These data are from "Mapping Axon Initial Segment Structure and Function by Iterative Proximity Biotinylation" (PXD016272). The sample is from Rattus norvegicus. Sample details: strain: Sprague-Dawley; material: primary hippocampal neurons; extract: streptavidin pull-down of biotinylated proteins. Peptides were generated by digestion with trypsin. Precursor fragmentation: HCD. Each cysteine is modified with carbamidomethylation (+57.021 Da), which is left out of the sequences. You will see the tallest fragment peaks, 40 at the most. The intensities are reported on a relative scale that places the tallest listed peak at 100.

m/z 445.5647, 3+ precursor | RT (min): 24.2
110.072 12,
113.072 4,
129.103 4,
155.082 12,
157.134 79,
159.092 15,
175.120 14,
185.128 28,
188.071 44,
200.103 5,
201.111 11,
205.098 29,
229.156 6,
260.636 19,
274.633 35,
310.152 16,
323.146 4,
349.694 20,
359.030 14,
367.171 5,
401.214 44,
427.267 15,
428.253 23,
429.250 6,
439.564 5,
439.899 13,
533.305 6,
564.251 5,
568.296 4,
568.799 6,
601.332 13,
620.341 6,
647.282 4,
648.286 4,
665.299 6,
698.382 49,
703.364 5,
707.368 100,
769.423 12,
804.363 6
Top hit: QAAASHAPSLPER
Reliability: firm, 99%
Modifications: none | Formula: C56H91N19O19 | Mass error: -1.2 ppm | Explained intensity: 36% | Backbone bonds with an ion: 6 of 12 | Measured neutral mass: 1333.672 Da | Order not fixed by the main ion series: Q1-A2, A3-H6, S9-L10, P11-E12
Annotation: 175.120 -> y1 | 401.214 -> y3 | 201.111 -> y3(2+) | 601.332 -> y5 | 698.382 -> y6 | 349.694 -> y6(2+) | 769.423 -> y7 | 568.296 -> y11(2+) | 200.103 -> b2 | 274.633 -> b6-H2O(2+) | 310.152 -> b7-H2O(2+) | 804.363 -> b9-NH3 | 439.564 -> p-H2O(3+) | 367.171 -> int(AASH) | 110.072 -> Imm-H | 568.799 -> y11(2+) iso1